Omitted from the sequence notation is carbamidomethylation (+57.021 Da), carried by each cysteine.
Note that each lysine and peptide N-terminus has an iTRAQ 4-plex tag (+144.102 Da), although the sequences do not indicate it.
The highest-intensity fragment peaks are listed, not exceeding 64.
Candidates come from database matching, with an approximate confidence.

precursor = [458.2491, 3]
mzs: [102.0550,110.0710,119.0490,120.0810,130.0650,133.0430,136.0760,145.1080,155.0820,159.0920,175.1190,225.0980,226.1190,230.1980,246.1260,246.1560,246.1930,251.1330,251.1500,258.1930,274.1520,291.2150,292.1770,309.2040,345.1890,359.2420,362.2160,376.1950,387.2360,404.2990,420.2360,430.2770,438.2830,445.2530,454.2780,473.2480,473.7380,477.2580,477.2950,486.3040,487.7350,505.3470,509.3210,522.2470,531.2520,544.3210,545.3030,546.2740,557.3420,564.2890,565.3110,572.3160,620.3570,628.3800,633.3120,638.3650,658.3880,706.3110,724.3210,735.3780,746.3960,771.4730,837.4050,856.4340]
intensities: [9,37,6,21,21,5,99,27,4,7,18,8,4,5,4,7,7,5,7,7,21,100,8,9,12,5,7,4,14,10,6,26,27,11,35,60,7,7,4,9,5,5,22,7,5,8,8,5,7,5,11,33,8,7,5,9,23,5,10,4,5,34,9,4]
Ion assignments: y1+ = 291.22; y2+ = 438.28; y3+ = 509.32; y4+ = 638.37; b1+ = 274.15; b2+ = 345.19; b3+ = 473.25; b4+ = 572.32; b5+ = 735.38; y4-H2O+ = 620.36; a1+ = 246.16; a3+ = 445.25; a4+ = 544.32; E immonium = 102.06; F immonium = 120.08; Y immonium = 136.08; cleaved tag = 145.11
Match: EAQVYEAFK, probability 0.99
Chemical formula: C58[13C]6H97N13[15N]2O18
Error: -1.7 ppm
Bonds covered: 8 of 8
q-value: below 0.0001
Observed mass: 1371.725 Da

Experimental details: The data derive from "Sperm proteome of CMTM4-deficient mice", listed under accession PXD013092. Species of origin: Mus musculus. Recorded for this sample: material: sperm; itraq mix: Cmtm4 knockout and wild type. Digest: trypsin. Instrument of acquisition: Q Exactive.